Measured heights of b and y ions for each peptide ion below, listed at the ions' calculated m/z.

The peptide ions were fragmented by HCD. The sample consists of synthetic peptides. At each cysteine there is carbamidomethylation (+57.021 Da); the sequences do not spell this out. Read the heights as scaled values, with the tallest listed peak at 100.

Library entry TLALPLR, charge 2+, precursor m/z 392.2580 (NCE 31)
175.119   13.0% y(1)
215.139   23.0% b(2)
286.176   8.0% b(3)
385.256   23.0% y(3)
498.340   16.0% y(4)
569.377   100.0% y(5)
682.461   4.0% y(6)

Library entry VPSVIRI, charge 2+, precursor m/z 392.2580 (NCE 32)
132.102   2.0% y(1)
197.128   6.0% b(2)
284.160   2.0% b(3)
288.203   4.0% y(2)
342.724   84.0% y(6)^2
401.287   12.0% y(3)
500.355   23.0% y(4)
587.388   100.0% y(5)
684.440   39.0% y(6)

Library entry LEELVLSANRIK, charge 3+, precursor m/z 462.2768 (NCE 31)
147.113   7.0% y(1)
243.134   74.0% b(2)
260.197   2.0% y(2)
301.193   3.0% y(5)^2
344.709   12.0% y(6)^2
372.177   31.0% b(3)
401.251   21.0% y(7)^2
416.298   2.0% y(3)
450.785   22.0% y(8)^2
485.261   7.0% b(4)
507.327   21.0% y(9)^2
530.341   13.0% y(4)
571.848   40.0% y(10)^2
584.329   6.0% b(5)
601.378   27.0% y(5)
636.370   36.0% y(11)^2
688.410   100.0% y(6)
801.494   84.0% y(7)
900.562   29.0% y(8)
1013.647   5.0% y(9)

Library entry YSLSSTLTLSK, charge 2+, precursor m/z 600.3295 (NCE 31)
147.113   11.0% y(1)
234.145   12.0% y(2)
251.103   54.0% b(2)
347.229   11.0% y(3)
364.187   4.0% b(3)
448.277   16.0% y(4)
451.219   4.0% b(4)
475.282   4.0% y(9)^2
561.361   8.0% y(5)
662.408   16.0% y(6)
749.440   41.0% y(7)
836.472   100.0% y(8)
949.556   60.0% y(9)
1036.589   37.0% y(10)

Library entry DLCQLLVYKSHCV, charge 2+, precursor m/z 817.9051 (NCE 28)
118.086   1.0% y(1)
229.118   16.0% b(2)
278.117   40.0% y(2)
389.149   38.0% b(3)
415.176   24.0% y(3)
502.208   33.0% y(4)
517.208   44.0% b(4)
623.834   8.0% y(10)^2
630.292   100.0% b(5)
679.350   15.0% b(11)^2
703.850   49.0% y(11)^2
743.376   36.0% b(6)
759.366   36.0% b(12)^2
760.392   15.0% y(12)^2
793.366   97.0% y(6)
842.444   20.0% b(7)
892.435   79.0% y(7)
1005.507   91.0% b(8)
1118.603   35.0% y(9)
1220.634   6.0% b(10)
1246.661   14.0% y(10)
1357.693   6.0% b(11)
1406.692   6.0% y(11)

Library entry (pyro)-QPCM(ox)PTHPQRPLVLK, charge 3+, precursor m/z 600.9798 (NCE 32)
147.113   42.0% y(1)
209.092   19.0% b(2)
260.197   12.0% y(2)
359.265   2.0% y(3)
363.255   2.0% y(6)^2
369.123   93.0% b(3)
426.162   3.0% b(7)^2
475.811   33.0% y(8)^2
516.158   5.0% b(4)
544.340   27.0% y(9)^2
569.402   3.0% y(5)
594.864   9.0% y(10)^2
616.769   4.0% b(10)^2
643.391   100.0% y(11)^2
716.908   14.0% y(12)^2
721.837   9.0% b(12)^2
725.503   2.0% y(6)
771.371   12.0% b(13)^2
796.924   15.0% y(13)^2
827.913   5.0% b(14)^2
851.317   3.0% b(7)
950.615   33.0% y(8)
1087.673   2.0% y(9)
1285.774   2.0% y(11)

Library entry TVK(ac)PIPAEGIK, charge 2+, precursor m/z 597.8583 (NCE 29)
147.113   5.0% y(1)
201.123   11.0% b(2)
260.197   2.0% y(2)
317.218   3.0% y(3)
371.229   29.0% b(3)
446.261   2.0% y(4)
497.800   71.0% y(9)^2
614.351   37.0% y(6)
727.435   5.0% y(7)
824.488   100.0% y(8)
994.593   22.0% y(9)

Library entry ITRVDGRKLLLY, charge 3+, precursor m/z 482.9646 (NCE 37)
182.081   57.0% y(1)
215.139   5.0% b(2)
295.165   10.0% y(2)
371.240   8.0% b(3)
399.733   6.0% b(7)^2
408.249   8.0% y(3)
431.779   6.0% y(7)^2
463.780   33.0% b(8)^2
470.309   1.0% b(4)
489.293   4.0% y(8)^2
520.322   64.0% b(9)^2
521.333   4.0% y(4)
576.864   100.0% b(10)^2
585.336   76.0% b(5)
633.406   24.0% b(11)^2
667.401   5.0% y(11)^2
798.458   3.0% b(7)

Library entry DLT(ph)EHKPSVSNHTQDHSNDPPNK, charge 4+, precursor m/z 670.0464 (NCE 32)
147.113   7.0% y(1)
229.118   4.0% b(2)
261.156   3.0% y(2)
358.208   6.0% y(3)
455.261   100.0% y(4)
463.876   2.0% y(12)^3
552.246   3.0% b(14)^3
570.288   2.0% y(5)
625.286   6.0% y(17)^3
626.781   3.0% y(11)^2
636.274   3.0% b(16)^3
665.285   3.0% b(17)^3
667.984   3.0% y(18)^3
676.234   2.0% b(5)
684.331   2.0% y(6)
695.311   3.0% y(12)^2
703.299   16.0% b(18)^3
713.670   5.0% y(19)^3
741.641   24.0% b(19)^3
752.332   3.0% y(13)^2
771.363   5.0% y(7)
795.848   2.0% y(14)^2
888.898   2.0% y(16)^2
937.425   6.0% y(17)^2
953.908   2.0% b(16)^2
1023.449   2.0% y(9)

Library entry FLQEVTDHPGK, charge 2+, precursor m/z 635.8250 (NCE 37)
147.113   11.0% y(1)
204.134   19.0% y(2)
261.160   21.0% b(2)
301.187   100.0% y(3)
327.664   3.0% y(6)^2
377.198   3.0% y(7)^2
389.218   11.0% b(3)
438.246   30.0% y(4)
505.749   1.0% y(9)^2
518.261   6.0% b(4)
553.273   11.0% y(5)
654.321   32.0% y(6)
753.389   28.0% y(7)
882.432   28.0% y(8)
1010.490   13.0% y(9)
1123.574   3.0% y(10)

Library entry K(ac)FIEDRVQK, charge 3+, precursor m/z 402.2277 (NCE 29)
147.113   56.0% y(1)
265.674   8.0% y(4)^2
275.171   2.0% y(2)
318.181   23.0% b(2)
323.188   14.0% y(5)^2
374.240   53.0% y(3)
387.709   12.0% y(6)^2
431.265   8.0% b(3)
444.251   23.0% y(7)^2
517.785   13.0% y(8)^2
530.341   8.0% y(4)
645.368   57.0% y(5)
774.410   100.0% y(6)

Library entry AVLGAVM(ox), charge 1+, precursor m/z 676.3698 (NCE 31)
166.053   77.0% y(1)
171.113   23.0% b(2)
265.122   100.0% y(2)
284.197   7.0% b(3)
336.159   16.0% y(3)
341.218   47.0% b(4)
393.180   28.0% y(4)
412.255   69.0% b(5)
506.264   29.0% y(5)
511.324   12.0% b(6)
605.333   1.0% y(6)

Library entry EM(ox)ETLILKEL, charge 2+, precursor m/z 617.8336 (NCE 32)
132.102   22.7% y(1)
277.085   33.3% b(2)
389.239   100.0% y(3)
406.128   10.7% b(3)
502.324   62.6% y(4)
615.408   49.3% y(5)
620.260   10.7% b(5)
728.492   28.0% y(6)
733.344   12.0% b(6)
829.539   21.3% y(7)
958.582   28.0% y(8)